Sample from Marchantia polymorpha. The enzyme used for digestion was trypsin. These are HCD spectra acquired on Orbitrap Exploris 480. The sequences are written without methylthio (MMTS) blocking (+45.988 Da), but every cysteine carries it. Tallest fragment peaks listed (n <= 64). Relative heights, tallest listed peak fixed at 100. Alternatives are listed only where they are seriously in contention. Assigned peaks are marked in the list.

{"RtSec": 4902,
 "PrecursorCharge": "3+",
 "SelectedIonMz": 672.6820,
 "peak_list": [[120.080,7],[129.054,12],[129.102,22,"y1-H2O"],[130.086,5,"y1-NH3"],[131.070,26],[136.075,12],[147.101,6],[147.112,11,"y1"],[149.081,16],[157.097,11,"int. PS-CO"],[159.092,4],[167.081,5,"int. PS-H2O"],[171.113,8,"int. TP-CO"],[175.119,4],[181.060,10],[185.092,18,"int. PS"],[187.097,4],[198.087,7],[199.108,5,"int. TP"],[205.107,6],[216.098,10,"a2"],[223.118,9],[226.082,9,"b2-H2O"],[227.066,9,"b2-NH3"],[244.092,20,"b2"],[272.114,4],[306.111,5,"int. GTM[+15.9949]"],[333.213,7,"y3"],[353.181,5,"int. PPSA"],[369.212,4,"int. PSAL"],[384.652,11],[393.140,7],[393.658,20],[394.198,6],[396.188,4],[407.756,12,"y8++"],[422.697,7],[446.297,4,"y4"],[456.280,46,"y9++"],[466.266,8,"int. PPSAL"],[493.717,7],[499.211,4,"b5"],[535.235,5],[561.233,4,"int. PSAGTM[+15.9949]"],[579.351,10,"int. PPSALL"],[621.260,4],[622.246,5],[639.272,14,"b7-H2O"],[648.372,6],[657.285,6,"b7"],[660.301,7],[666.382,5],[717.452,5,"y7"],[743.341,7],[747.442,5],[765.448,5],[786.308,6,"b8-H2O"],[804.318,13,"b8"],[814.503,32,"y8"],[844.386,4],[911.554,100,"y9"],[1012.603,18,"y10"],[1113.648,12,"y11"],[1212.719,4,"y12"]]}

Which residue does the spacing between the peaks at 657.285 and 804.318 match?
Taking the difference yields 147.033, in agreement with methionine (M) with oxidation, residue mass 147.035.

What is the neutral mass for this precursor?
Computed: 2015.024 Da. Method: (m/z − 1.00728) × 3.

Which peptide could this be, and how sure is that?
* QDPSAGTM[+15.9949]VTTPPSALLSVK	99%

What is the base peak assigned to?
m/z: 911.554 | Ion: y9 | Description: the last 9 residues (PPSALLSVK), charge 1+

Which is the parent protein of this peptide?
Kinesin motor domain-containing protein (AXG93_3242s1210, A0A176WHD9), residues 643 to 662 (shared; other genes: 1).

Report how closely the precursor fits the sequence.
The m/z calculates to 672.6821, so the error is -0.2 ppm.

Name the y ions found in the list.
y1, y3, y4, y7, y8, y9, y10, y11 and y12.